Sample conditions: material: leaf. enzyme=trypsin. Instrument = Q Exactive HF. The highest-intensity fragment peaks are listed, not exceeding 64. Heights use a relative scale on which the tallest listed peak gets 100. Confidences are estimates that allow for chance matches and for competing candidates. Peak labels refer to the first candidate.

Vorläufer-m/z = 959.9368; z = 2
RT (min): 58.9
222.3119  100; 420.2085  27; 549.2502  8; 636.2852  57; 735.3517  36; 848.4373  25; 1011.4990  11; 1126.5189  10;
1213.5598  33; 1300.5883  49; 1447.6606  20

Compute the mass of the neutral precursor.
Using (m/z − 1.00728) × 2, the mass is 1917.859 Da.

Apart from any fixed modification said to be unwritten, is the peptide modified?
The answer is no.

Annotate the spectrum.
420.2085	y4
549.2502	y5 +E
636.2852	y6 +S
735.3517	y7 +V
848.4373	y8 +I
1011.4990	y9 +Y
1126.5189	y10 +D
1213.5598	y11 +S
1300.5883	y12 +S
1447.6606	y13 +F

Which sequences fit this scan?
  AATNNFSSDYIVSESGEK (very strong, 99%)

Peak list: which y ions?
y4, y5, y6, y7, y8, y9, y10, y11, y12 and y13.

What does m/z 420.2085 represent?
m/z 420.2085 is assigned as y4, that is, the last 4 residues (SGEK), charge 1+.

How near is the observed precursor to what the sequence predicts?
The calculated m/z is 959.9369, so the error is -0.1 ppm.

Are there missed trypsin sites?
None present.